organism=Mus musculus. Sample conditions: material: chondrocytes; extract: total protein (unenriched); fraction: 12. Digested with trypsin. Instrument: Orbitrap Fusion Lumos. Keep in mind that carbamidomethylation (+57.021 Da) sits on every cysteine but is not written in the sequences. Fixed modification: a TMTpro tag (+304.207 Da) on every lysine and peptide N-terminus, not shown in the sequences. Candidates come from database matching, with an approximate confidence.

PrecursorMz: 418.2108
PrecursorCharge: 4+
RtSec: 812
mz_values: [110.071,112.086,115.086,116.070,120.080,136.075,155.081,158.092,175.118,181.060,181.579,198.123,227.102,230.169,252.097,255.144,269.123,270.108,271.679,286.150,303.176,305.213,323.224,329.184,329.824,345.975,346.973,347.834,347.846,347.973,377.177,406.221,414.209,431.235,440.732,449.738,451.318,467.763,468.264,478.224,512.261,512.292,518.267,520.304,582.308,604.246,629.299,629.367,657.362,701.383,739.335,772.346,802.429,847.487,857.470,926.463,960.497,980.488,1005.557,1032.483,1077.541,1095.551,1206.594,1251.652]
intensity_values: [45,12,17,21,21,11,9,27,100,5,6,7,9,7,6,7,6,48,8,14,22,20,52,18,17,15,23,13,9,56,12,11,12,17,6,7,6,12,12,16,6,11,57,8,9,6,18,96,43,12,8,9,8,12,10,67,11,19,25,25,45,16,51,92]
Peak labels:
- y1+, 175.12
- a4+, 629.37
- b7+, 926.46
- y4+, 518.27
- PGD internal, 270.11
- imm H, 110.07
- b4+, 657.36
- y1-NH3+, 158.09
- y2+, 303.18
- intact tag, 305.21
- y5-H2O+, 629.30
- b4++, 329.18
- y3+, 431.24
- y2-NH3+, 286.15
- y3-NH3+, 414.21
- imm R-NH3, 112.09
- b6++, 406.22
- b3+, 520.30
- b8++, 512.26
Suggested sequence: ASGHPGDPESQQR (99%)
Mass error: +0.0 ppm | Intensity explained: 46% | Bonds covered: 9 of 12 | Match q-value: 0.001 | Species: Mus musculus